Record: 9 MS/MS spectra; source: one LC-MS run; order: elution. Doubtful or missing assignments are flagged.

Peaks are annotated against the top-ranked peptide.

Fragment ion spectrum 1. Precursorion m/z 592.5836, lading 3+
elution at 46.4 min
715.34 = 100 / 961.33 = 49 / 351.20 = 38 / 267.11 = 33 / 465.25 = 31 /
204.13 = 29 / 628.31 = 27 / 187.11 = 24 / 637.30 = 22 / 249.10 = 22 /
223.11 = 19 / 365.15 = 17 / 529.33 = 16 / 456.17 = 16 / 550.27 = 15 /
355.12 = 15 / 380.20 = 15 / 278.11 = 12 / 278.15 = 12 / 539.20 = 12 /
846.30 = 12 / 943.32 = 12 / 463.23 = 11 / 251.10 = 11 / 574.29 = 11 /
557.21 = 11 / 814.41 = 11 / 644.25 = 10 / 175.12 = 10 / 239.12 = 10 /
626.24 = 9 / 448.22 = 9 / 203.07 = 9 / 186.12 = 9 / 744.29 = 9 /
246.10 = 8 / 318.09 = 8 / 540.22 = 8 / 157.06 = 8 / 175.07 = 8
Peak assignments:
204.13  y2 +GK
351.20  y3 +F
465.25  y4 +N
628.31  y5 +Y
715.34  y6 +S
814.41  y7 +V
355.12  b3 +GC[Carbamidomethyl]H
456.17  b4 +T
557.21  b5 +T
644.25  b6 +S
846.30  b8 +SD
961.33  b9 +D
186.12  y2-H2O
187.11  y2-NH3
448.22  y4-NH3
539.20  b5-H2O
626.24  b6-H2O
943.32  b9-H2O
157.06  internal SS-H2O
175.07  internal SS
203.07  internal SD
223.11  internal SY-CO
239.12  internal HT
251.10  internal SY
278.11  internal YN
318.09  internal SDD
365.15  internal SYN
Putative peptide: GC[Carbamidomethyl]HTTSSDDVSYNFGK selected as M+1 (very strong, 99%)
Calculated monoisotopic mass: 1773.7264 Da; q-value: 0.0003; Protein match: Peptidase M14 domain-containing protein (101740426, A0A8R2R947); Residues: 267-282

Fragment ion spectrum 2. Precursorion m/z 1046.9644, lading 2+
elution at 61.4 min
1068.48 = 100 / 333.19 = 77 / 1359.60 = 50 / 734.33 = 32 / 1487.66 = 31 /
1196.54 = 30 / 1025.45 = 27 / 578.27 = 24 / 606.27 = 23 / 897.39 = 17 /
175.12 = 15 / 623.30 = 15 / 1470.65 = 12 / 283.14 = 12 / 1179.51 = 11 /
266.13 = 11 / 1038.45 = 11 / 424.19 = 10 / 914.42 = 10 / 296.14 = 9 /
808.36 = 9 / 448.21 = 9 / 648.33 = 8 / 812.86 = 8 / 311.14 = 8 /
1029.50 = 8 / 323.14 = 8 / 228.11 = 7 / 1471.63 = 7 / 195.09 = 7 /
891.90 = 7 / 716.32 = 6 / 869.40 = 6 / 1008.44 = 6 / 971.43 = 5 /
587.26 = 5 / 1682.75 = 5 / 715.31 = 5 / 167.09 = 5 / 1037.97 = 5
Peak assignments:
175.12  y1 +R
333.19  y3 +GT
448.21  y4 +D
648.33  y6 +SI
808.36  y7 +C[Carbamidomethyl]
971.43  y8 +Y
1068.48  y9 +P
1196.54  y10 +Q
1359.60  y11 +Y
1487.66  y12 +Q
812.86  y13++ +H
891.90  y15++ +TG
311.14  b2 +YF
606.27  b5 +TGH
734.33  b6 +Q
897.39  b7 +Y
1025.45  b8 +Q
1179.51  y10-NH3
1470.65  y12-NH3
716.32  b6-H2O
283.14  a2
578.27  a5
869.40  a7
1038.45  prec-NH3++
167.09  internal GH-CO
195.09  internal GH
266.13  internal HQ
296.14  internal TGH
323.14  internal GHQ
424.19  internal TGHQ
Putative peptide: YFTGHQYQPYC[Carbamidomethyl]SIDGTR (very strong, 99%)
Calculated monoisotopic mass: 2091.9109 Da; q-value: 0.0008

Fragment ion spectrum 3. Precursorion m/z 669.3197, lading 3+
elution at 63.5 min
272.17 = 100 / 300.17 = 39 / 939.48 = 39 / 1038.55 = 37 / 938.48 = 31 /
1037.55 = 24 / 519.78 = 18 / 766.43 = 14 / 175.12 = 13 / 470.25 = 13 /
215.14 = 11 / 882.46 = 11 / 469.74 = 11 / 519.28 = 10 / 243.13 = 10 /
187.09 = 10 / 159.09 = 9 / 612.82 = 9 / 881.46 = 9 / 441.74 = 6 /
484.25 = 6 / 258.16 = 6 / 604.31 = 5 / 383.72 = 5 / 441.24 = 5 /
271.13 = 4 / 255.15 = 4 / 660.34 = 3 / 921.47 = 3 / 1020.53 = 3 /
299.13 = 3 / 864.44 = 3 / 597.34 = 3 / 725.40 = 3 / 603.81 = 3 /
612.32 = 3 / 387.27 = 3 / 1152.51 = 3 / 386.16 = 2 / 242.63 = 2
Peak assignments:
175.12  y1 +R
272.17  y2 +P
484.25  y4 +PD
242.63  y4++
597.34  y5 +L
725.40  y6 +Q
243.13  b2 +LE
1152.51  b10
255.15  y2-NH3
215.14  a2
Putative peptide: LEN[Deamidated]PQHGNFNEQLPDPR (very weak, 30%); or LENPQHGN[Deamidated]FNEQLPDPR (very weak, 25%); or LENPQHGNFN[Deamidated]EQLPDPR (very weak, 20%)
Localization is not certain.

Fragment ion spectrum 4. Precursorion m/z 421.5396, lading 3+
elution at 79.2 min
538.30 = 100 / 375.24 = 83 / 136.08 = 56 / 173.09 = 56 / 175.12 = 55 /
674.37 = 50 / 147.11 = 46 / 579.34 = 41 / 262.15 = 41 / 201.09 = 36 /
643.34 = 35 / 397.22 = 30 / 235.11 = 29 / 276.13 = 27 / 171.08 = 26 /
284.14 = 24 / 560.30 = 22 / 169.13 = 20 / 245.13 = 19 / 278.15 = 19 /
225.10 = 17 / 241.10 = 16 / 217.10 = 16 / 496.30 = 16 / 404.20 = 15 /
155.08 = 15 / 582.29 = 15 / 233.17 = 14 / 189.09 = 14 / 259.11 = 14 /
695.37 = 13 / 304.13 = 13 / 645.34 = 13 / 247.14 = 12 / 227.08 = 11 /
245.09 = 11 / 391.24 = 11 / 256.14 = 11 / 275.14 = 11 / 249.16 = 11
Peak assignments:
147.11  y1 +K
278.15  y2 +M
391.24  y3 +L
674.37  y5 +PW
560.30  y4-NH3
189.09  a2
Putative peptide: TDFSHPWLMK selected as M+1 (moderate, 65%)

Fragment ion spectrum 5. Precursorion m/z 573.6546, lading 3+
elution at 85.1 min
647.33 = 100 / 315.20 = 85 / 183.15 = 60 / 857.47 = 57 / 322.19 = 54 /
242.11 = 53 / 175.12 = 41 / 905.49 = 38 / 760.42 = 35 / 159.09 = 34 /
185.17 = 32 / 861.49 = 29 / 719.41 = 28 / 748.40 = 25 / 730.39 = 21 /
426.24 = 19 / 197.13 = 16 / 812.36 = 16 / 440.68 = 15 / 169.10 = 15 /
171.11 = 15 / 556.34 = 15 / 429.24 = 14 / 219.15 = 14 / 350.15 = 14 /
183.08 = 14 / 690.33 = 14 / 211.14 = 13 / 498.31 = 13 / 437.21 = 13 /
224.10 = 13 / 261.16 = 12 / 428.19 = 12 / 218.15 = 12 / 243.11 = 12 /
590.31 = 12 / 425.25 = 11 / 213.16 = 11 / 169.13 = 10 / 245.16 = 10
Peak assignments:
175.12  y1 +R
590.31  y5
647.33  y6 +G
760.42  y7 +I
857.47  y8 +P
429.24  y8++
498.31  b5
748.40  b7 +YS
861.49  b8 +I
169.10  b2-NH3
730.39  b7-H2O
Putative peptide: KGAQIYSIPIGGMVQR selected as M+1 (strong, 90%)
Calculated monoisotopic mass: 1716.9345 Da; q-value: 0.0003; Protein match: proteasome endopeptidase complex (101745852, A0A8R2AJY8); Residues: 132-147

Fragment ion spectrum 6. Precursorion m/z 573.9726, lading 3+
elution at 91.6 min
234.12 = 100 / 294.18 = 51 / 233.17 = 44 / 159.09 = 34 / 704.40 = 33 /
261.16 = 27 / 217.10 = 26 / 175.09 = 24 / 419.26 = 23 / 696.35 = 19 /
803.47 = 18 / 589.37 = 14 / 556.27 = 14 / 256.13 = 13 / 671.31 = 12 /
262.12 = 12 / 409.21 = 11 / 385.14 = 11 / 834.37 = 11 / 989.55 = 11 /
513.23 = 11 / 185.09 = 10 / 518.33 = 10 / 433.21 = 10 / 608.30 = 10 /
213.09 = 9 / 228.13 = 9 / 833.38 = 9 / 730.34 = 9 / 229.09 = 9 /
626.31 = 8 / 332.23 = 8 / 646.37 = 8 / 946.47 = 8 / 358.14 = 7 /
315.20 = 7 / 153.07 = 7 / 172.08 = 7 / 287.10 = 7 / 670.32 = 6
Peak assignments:
332.23  y2 +K[Carbamidomethyl]K
419.26  y3 +S
518.33  y4 +V
589.37  y5 +A
704.40  y6 +D
803.47  y7 +V
989.55  y8 +W
261.16  b2 +LF
315.20  y2-NH3
608.30  y10-NH3++
233.17  a2
358.14  internal NNE
159.09  W immonium
Putative peptide: LFINNEWVDAVSK[Carbamidomethyl]K (weak, 60%); or LFINNEWVDAVSKK[Carbamidomethyl] (very weak, 15%)
Localization is not certain.

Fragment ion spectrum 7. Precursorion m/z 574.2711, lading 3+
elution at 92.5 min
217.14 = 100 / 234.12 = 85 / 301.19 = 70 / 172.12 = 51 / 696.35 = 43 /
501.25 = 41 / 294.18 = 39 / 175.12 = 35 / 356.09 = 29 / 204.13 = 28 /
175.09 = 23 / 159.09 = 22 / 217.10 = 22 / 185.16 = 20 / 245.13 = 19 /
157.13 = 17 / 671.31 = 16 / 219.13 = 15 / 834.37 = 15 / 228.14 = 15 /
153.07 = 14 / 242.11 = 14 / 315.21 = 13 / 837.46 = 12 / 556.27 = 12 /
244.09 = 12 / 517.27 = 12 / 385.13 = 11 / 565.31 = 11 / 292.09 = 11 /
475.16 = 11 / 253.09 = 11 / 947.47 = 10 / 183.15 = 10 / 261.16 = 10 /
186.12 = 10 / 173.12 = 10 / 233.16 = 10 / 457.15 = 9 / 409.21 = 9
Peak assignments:
294.18  y2 +FK
409.21  y3 +D
556.27  y4 +F
671.31  y5 +N[Deamidated]
834.37  y6 +Y
947.47  y7 +L
234.12  a2
Putative peptide: NFPDGDKLYN[Deamidated]FDFK (moderate, 70%)

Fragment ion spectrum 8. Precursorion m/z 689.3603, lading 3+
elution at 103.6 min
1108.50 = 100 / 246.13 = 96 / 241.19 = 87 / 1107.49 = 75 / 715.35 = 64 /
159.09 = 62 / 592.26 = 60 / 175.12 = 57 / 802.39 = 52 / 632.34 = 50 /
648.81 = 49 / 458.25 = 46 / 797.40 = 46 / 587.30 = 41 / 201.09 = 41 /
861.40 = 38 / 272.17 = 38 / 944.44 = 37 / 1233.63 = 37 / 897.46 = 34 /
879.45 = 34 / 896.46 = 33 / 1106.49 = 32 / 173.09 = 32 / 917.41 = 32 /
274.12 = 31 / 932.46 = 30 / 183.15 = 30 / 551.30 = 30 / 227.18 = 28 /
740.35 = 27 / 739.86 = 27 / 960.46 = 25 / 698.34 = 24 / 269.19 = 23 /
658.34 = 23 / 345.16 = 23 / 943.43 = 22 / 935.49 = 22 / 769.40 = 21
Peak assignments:
175.12  y1 +R
632.34  y6
769.40  y7 +H
932.46  y8 +Y
1233.63  y11 +TTV
896.46  y16++
274.12  b2 +C[Carbamidomethyl]I
345.16  b3 +A
458.25  b4 +L
246.13  a2
Putative peptide: C[Carbamidomethyl]IALNFITTVYHPTGTTR selected as M+1 (strong, 90%)
Calculated monoisotopic mass: 2064.0462 Da; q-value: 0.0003; Protein match: Glucose-methanol-choline oxidoreductase N-terminal domain-containing protein (A0A8R2R6N7); Residues: 538-555

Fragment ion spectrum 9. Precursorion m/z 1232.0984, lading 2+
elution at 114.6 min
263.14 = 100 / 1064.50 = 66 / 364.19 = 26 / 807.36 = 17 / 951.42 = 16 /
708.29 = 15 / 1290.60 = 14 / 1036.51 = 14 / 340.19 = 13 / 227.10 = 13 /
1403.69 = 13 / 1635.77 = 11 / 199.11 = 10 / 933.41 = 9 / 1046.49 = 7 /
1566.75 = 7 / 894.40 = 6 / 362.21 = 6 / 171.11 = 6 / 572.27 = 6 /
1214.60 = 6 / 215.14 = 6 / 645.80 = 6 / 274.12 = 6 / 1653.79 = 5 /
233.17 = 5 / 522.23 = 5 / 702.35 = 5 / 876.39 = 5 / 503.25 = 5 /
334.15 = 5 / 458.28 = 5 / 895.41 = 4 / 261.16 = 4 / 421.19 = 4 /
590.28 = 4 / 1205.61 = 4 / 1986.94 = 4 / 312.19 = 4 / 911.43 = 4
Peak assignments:
263.14  y2 +PF
364.19  y3 +T
522.23  b5
708.29  b7 +GE
807.36  b8 +V
894.40  b9 +S
951.42  b10 +G
1064.50  b11 +L
1290.60  b13 +PE
645.80  b13++
1403.69  b14 +I
702.35  b14++
1566.75  b15 +Y
1653.79  b16 +S
1986.94  b18 +WF
876.39  b9-H2O
933.41  b10-H2O
1046.49  b11-H2O
572.27  b12-H2O++
1635.77  b16-H2O
911.43  b17-H2O++
1036.51  a11
171.11  internal GL
199.11  internal TP
215.14  internal IT
227.10  internal PE
233.17  internal FI-CO
261.16  internal FI
274.12  internal SW
312.19  internal ITP
334.15  internal WF
340.19  internal LPE
362.21  internal FIT
421.19  internal SWF
503.25  internal PEIY
590.28  internal PEIYS
Putative peptide: [Acetyl]-AVGHDGEVSGLPEIYSWFITPF (very weak, 30%)

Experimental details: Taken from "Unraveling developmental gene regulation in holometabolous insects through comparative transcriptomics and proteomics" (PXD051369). Sample organism: Bombyx mori. Sample details: material: whole animal; time: egg, freshly laid (white); stage: egg. Proteins were digested with trypsin. Data were collected with HCD fragmentation on Orbitrap Exploris 480.